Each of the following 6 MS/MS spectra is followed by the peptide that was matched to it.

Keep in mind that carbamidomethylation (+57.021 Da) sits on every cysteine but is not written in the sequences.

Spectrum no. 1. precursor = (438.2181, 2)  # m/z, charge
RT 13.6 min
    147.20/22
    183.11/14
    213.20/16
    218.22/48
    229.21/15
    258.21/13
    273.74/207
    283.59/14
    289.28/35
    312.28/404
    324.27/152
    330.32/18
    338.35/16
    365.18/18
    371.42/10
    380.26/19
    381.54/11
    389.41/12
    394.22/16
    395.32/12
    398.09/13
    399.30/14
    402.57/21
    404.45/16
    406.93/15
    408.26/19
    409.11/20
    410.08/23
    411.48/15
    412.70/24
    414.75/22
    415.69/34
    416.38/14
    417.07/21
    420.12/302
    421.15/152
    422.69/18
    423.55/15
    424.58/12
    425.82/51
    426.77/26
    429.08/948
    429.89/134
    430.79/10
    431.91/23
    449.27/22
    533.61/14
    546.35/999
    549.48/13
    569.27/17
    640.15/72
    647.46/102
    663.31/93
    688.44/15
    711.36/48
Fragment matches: y1 +K 147.20, y2 +A 218.22, y3 +A 289.28, y4 +C 449.27, y5 +P 546.35, y5++ 273.74, y6 +T 647.46, y6++ 324.27, b3-H2O 312.28, b7-H2O 711.36, precursor-H2O++ 429.08
Hits:
1) EVTPCAAK (confidence 0.99)

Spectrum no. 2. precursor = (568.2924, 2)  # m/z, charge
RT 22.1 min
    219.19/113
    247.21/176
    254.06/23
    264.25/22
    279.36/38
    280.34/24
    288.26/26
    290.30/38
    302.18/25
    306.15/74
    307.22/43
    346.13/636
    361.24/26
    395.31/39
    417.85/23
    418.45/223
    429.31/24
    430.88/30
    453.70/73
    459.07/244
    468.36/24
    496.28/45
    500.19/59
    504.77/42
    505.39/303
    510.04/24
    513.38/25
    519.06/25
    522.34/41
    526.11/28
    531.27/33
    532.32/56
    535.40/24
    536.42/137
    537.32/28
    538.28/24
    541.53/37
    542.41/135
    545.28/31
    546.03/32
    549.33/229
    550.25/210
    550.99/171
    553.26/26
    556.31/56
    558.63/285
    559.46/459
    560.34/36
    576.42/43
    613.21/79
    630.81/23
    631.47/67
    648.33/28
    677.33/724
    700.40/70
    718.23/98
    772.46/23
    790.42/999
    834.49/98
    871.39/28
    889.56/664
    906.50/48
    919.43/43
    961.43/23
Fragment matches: y2 +DR 290.30, y3 +A 361.24, y4 +G 418.45, y5 +S 505.39, y6 +A 576.42, y7 +T 677.33, y8 +L 790.42, y9 +V 889.56, b2 +M[Oxidation]V 247.21, b3 +V 346.13, b4 +L 459.07, b6 +TA 631.47, b7 +S 718.23, b10 +GAD 961.43, y8-H2O 772.46, b5-H2O 542.41, b7-H2O 700.40, a2 219.19, precursor-H2O++ 559.46
Hits:
1) M[Oxidation]VVLTASGADR (confidence 0.99)

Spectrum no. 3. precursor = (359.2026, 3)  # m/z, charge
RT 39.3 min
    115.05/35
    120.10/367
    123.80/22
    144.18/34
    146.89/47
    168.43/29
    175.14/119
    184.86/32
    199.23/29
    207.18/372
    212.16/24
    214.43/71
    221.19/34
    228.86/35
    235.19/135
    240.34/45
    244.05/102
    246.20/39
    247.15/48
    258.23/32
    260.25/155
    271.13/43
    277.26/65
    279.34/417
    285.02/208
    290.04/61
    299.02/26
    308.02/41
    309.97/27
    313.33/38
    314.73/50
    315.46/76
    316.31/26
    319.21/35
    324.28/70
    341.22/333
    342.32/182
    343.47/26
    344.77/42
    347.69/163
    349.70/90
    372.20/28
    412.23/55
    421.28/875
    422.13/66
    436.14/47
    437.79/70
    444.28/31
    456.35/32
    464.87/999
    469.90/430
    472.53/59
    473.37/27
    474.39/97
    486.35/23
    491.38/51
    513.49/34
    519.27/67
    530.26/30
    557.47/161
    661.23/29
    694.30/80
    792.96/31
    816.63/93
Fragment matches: y2 +LK 260.25, y5 +PSL 557.47, y5++ 279.34, y6++ +H 347.69, y7++ +F 421.28, y8++ +S 464.87, b2 +FS 235.19, b4 +FH 519.27, b7 +PSL 816.63, a2 207.18, imm. F 120.10
Hits:
1) FSFHPSLLK (confidence 0.99)

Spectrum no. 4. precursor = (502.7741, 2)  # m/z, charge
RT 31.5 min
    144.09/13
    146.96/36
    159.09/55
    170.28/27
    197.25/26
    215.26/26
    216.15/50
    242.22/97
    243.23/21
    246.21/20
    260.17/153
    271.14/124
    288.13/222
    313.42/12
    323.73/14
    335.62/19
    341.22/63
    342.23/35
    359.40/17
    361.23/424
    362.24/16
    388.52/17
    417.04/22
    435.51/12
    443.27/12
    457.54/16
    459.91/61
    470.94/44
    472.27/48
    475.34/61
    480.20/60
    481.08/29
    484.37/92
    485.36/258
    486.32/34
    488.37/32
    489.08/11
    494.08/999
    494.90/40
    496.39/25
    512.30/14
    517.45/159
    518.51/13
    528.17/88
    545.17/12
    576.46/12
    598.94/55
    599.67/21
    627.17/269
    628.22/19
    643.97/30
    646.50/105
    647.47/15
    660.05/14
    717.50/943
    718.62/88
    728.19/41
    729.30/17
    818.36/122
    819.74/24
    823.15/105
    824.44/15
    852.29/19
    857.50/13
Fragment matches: y1 +K 146.96, y3 +TL 361.23, y5 +GV 517.45, y6 +E 646.50, y7 +A 717.50, y8 +T 818.36, b2 +WT 288.13, b4 +AE 488.37, y2-H2O 242.22, b2-NH3 271.14, b3-H2O 341.22, y2 or a2 260.17, precursor-H2O++ 494.08, y3 M+1 362.24, y5 M+1 518.51, y6 M+1 647.47, y7 M+1 718.62
Hits:
1) WTAEGVTLK (confidence 0.99)

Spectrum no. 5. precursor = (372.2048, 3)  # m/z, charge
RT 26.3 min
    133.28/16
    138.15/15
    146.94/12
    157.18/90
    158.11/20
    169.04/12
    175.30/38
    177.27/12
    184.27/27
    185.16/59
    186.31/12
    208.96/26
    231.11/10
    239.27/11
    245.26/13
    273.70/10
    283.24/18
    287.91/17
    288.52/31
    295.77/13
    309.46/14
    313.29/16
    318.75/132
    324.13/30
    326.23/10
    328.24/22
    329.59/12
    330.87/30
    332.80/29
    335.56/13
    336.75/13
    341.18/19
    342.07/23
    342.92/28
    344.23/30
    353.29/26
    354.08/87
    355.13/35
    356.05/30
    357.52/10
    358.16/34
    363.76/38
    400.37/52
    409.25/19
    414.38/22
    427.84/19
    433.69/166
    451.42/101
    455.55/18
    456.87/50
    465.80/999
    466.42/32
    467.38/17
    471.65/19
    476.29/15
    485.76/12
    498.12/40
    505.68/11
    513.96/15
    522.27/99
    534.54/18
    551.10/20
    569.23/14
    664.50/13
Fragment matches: y1 +R 175.30, y2 +I 288.52, y3 +Y 451.42, y7++ 465.80, y8++ +I 522.27, b2 +AI 185.16, b6++ 332.80, b7++ +Y 414.38, a2 or y1-H2O 157.18
Hits:
1) AIDHNLYIR (confidence 0.98)

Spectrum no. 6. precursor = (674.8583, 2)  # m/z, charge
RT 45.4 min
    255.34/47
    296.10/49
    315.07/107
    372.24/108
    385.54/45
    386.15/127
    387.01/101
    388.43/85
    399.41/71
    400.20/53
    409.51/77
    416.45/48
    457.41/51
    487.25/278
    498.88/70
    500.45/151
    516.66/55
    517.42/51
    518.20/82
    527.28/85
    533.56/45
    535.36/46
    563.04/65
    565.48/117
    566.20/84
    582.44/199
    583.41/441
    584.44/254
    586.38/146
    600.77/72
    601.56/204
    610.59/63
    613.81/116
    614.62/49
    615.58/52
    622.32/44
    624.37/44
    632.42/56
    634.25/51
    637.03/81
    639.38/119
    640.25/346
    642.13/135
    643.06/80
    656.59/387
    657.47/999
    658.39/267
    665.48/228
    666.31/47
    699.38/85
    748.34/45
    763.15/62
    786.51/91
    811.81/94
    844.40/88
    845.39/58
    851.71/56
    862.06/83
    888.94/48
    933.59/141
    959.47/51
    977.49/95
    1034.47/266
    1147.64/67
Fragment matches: y4 372.24, y5 +D 487.25, y6 +V 586.38, y7 +L 699.38, y8 +S 786.51, y9 +F 933.59, y10 +T 1034.47, y11 +I 1147.64, b3 +NSI 315.07, b9 977.49, y11-H2O++ 565.48, b6-H2O 632.42, b8-H2O 844.40, b9-H2O 959.47, a5 535.36, a6 622.32
Hits:
1) NSITFSLVDPAGK (confidence 0.99)

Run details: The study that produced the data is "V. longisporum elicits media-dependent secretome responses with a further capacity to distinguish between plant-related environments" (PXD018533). Derived from Verticillium longisporum. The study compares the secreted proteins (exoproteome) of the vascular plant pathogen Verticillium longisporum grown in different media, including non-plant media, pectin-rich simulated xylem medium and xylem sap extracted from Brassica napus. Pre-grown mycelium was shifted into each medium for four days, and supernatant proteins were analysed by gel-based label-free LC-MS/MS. Sample details: strain: Vl43; material: culture supernatant (exoproteome); medium: simulated xylem medium; time: 4 days in test medium after 4 days pre-culture. The enzyme used for digestion was trypsin. MS2 spectra: CID, acquired on LTQ Orbitrap Velos. Expect fragment mass errors of up to 0.5 m/z.